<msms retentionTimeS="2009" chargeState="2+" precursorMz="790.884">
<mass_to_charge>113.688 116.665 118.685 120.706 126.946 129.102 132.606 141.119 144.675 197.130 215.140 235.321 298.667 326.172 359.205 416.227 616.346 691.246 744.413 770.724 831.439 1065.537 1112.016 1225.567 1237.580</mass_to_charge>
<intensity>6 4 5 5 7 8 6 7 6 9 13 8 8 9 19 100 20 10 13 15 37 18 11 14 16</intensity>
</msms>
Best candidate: ITEGDSFSQSLGPSR (confident, 99%)
Mods: none
Backbone bonds with an ion: 8 of 14
Identified fragments:
197.130 b_2-H2O
215.140 b_2
326.172 b_3-H2O
359.205 y_3
416.227 y_4
616.346 y_6
744.413 y_7
831.439 y_8
1065.537 y_10
1237.580 y_12

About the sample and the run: Organism(s): Homo sapiens. Fragmentation by HCD.